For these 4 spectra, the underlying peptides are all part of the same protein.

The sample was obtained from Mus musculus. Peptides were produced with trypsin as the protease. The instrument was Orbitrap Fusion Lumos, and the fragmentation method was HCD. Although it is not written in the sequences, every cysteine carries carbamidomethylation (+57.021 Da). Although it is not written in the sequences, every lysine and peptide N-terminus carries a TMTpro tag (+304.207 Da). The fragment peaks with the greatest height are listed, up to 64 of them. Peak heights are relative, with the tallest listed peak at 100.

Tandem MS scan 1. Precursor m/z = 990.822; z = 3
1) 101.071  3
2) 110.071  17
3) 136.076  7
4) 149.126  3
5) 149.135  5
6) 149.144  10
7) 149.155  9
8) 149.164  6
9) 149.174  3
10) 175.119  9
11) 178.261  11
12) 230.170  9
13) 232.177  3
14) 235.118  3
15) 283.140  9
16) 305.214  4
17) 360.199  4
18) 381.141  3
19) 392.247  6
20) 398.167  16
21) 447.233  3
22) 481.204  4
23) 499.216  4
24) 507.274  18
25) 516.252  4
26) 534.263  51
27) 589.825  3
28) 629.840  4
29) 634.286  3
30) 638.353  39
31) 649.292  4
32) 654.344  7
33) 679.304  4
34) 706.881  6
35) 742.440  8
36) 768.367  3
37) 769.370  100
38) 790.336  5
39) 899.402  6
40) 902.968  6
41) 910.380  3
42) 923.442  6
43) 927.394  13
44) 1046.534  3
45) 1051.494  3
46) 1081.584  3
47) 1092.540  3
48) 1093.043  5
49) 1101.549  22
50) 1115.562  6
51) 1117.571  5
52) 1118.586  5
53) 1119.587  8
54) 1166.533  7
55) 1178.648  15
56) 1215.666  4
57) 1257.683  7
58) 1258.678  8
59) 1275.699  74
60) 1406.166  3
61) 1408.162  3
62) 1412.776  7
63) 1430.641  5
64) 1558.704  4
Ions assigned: imm(Q) at 101.071, imm(H) at 110.071, imm(Y) at 136.076, y1 at 175.119, int(HP) at 235.118, int(PGQ) at 283.140, tag ion at 305.214, y3 at 360.199, b1 at 392.247, int(DPGQ) at 398.167, y4 at 447.233, int(PGQDT) at 499.216, b2 at 507.274, y5-18 at 516.252, y5 at 534.263, y8^2 at 589.825, y9-17^2 at 629.840, y9^2 at 638.353, y6 at 649.292, b3 at 654.344, y10^2 at 706.881, int(PPKD) at 742.440, b4 at 769.370, y13^2 at 902.968, b6 at 923.442, b7 at 1051.494, y7 at 1081.584, y17-18^2 at 1092.540, y17-17^2 at 1093.043, y17^2 at 1101.549, b8 at 1166.533, y8 at 1178.648, y9-18 at 1257.683, y9-17 at 1258.678, y9 at 1275.699, b10 at 1430.641, b11 at 1558.704
Proposed peptide: SDFDPGQDTYQHPPKDSSGQR (prob. 0.99)

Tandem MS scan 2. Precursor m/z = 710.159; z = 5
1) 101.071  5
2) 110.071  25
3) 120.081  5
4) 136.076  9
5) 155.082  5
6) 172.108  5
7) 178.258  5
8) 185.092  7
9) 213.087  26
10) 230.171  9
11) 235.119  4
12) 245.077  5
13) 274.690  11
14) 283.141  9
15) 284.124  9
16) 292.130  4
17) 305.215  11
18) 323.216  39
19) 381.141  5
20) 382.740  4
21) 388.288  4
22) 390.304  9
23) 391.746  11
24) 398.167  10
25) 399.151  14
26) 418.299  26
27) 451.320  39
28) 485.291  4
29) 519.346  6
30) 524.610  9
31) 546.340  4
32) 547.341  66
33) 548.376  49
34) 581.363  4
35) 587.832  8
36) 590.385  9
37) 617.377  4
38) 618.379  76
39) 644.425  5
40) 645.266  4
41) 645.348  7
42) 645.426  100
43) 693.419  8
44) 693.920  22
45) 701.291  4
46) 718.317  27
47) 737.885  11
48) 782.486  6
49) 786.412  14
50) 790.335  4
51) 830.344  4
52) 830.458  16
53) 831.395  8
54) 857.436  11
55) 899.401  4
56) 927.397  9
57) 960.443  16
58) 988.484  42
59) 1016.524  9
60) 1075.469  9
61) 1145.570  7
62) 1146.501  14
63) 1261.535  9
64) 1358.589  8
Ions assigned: imm(Q) at 101.071, imm(H) at 110.071, imm(F) at 120.081, imm(Y) at 136.076, int(PG) at 155.082, int(PD-28) at 185.092, int(PD) at 213.087, int(HP) at 235.119, int(DE) at 245.077, y2^2 at 274.690, int(PGQ) at 283.141, int(APD) at 284.124, int(YQ) at 292.130, tag ion at 305.215, y3^2 at 323.216, a1 at 390.304, y4^2 at 391.746, int(DPGQ) at 398.167, int(PDAD) at 399.151, b1 at 418.299, y1 at 451.320, a2 at 519.346, y11^3 at 524.610, b2 at 547.341, y2 at 548.376, y7^2 at 587.832, a3 at 590.385, b3 at 618.379, y8^2 at 645.348, y3 at 645.426, int(PRSDFD) at 718.317, y10^2 at 737.885, y4 at 782.486, y11^2 at 786.412, b5 at 830.458, b13^2 at 857.436, b15^2 at 988.484, b7 at 1016.524, b8 at 1145.570
Proposed peptide: LEAPDADELPRSDFDPGQDTYQHPPK (prob. 0.99)

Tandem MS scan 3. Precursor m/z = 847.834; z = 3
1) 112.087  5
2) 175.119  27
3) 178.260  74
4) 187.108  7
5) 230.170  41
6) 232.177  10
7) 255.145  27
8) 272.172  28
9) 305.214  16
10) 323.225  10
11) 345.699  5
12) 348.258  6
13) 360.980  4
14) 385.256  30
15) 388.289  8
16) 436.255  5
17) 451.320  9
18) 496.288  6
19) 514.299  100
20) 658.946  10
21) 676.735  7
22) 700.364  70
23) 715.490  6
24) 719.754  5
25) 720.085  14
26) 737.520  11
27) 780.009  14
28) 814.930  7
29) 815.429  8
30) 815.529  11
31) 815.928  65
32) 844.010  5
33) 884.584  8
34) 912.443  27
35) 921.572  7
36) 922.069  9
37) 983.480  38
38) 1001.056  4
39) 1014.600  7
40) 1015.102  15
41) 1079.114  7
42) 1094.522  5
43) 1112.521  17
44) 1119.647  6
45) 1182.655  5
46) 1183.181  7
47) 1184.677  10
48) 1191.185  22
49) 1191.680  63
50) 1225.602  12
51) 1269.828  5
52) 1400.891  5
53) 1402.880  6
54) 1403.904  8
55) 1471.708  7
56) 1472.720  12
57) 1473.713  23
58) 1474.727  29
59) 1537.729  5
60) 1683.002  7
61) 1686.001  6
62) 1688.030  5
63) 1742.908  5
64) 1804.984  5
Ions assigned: imm(R-17) at 112.087, y1 at 175.119, y2-17 at 255.145, y2 at 272.172, tag ion at 305.214, y3 at 385.256, y4-18 at 496.288, y4 at 514.299, b3^2 at 658.946, y6 at 700.364, b4^2 at 715.490, b1 at 737.520, b5^2 at 780.009, b6^2 at 815.529, b2 at 884.584, y8 at 912.443, b8^2 at 921.572, b8^2+i at 922.069, y9 at 983.480, b10^2 at 1014.600, b10^2+i at 1015.102, b11^2 at 1079.114, y10 at 1112.521, y11 at 1225.602, y13 at 1804.984
Proposed peptide: KFKLEAPDADELPR (prob. 0.99)

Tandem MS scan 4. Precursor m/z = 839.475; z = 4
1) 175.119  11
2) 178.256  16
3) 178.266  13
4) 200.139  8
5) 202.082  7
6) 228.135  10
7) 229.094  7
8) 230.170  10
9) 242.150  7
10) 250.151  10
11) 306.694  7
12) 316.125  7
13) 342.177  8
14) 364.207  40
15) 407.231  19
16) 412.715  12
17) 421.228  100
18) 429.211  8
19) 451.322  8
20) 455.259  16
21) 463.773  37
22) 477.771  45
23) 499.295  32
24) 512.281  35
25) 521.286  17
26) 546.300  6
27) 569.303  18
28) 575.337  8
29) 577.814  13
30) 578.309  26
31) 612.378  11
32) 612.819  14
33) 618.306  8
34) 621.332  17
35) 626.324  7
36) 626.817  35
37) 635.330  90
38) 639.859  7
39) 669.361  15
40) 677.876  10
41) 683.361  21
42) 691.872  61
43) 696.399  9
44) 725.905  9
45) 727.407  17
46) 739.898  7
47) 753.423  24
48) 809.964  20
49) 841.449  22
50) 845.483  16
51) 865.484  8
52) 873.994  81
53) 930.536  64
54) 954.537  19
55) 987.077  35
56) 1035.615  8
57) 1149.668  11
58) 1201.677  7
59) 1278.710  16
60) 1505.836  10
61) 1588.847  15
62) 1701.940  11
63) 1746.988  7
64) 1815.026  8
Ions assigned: y1 at 175.119, int(NI-28) at 200.139, int(SN) at 202.082, int(NI) at 228.135, int(NN) at 229.094, int(IGA) at 242.150, b2^2 at 250.151, b3^2 at 306.694, int(SNN) at 316.125, int(NNL) at 342.177, b4^2 at 364.207, b5-17^2 at 412.715, b5^2 at 421.228, int(NISN) at 429.211, int(NNLL) at 455.259, b6^2 at 477.771, b2 at 499.295, b7-18^2 at 512.281, b7^2 at 521.286, y5 at 546.300, b8-18^2 at 569.303, y8^2 at 575.337, b8^2 at 578.309, b3 at 612.378, b9-18^2 at 626.324, b9-17^2 at 626.817, b9^2 at 635.330, y9^2 at 639.859, b10-17^2 at 683.361, b10^2 at 691.872, y10^2 at 696.399, b4 at 727.407, b11-17^2 at 739.898, y11^2 at 753.423, y12^2 at 809.964, b5 at 841.449, y13^2 at 845.483, y14-17^2 at 865.484, y14^2 at 873.994, y15^2 at 930.536, b6 at 954.537, y16^2 at 987.077, y7 at 1035.615, y8 at 1149.668, y9 at 1278.710, y11 at 1505.836, y14 at 1746.988
Proposed peptide: GHLDNISNNLLIGAINIENGKANSVR (prob. 0.99)

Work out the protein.
Aconitate hydratase, mitochondrial (Aco2, Q99KI0).

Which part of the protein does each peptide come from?
KFKLEAPDADELPR (521-534), LEAPDADELPRSDFDPGQDTYQHPPK (524-549), SDFDPGQDTYQHPPKDSSGQR (535-555), GHLDNISNNLLIGAINIENGKANSVR (608-633).

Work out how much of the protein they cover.
That is 61 of 780 residues, so 8%.